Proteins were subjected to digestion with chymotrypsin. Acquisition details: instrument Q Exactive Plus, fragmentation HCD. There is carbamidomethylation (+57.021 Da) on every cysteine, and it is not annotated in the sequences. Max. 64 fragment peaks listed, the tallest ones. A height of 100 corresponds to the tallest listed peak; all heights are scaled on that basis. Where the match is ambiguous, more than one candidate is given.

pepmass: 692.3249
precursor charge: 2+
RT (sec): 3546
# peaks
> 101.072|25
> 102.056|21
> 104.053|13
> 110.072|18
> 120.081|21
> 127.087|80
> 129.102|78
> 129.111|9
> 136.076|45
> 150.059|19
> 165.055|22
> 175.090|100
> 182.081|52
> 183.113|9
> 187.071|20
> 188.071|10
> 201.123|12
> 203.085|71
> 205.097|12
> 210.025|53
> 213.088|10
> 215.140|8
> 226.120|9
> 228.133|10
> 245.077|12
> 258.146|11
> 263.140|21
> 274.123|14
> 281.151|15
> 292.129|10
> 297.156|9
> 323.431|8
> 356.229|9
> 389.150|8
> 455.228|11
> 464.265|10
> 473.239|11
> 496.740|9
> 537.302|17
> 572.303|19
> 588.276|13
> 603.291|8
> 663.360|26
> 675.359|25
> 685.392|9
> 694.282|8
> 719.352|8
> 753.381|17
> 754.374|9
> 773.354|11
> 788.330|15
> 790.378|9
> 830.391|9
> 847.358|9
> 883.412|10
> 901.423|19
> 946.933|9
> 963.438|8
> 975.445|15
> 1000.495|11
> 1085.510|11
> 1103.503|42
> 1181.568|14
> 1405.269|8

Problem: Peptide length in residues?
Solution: Length: 12 residues.

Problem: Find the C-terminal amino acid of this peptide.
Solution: The residue is tyrosine (Y).

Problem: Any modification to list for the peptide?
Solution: No, none to report.

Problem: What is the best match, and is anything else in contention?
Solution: AMADELSEKQVY
Match confidence: almost certain, 99%
Alternative assignments: nothing close

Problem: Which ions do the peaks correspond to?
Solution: 101.072 Imm-Q; 102.056 Imm-E; 104.053 Imm-M; 136.076 Imm-Y; 175.090 a2; 182.081 y1; 203.085 b2; 263.140 y2-H2O; 274.123 b3; 281.151 y2; 356.229 internal-KQV; 389.150 b4; 537.302 y4; 753.381 y6; 847.358 b8; 975.445 b9; 1103.503 b10; 1181.568 y10

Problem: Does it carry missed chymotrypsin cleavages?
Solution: The number of missed sites is 1: after L6.

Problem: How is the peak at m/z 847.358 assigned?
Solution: Peak m/z 847.358 -> b8: the first 8 residues (AMADELSE), charge 1+.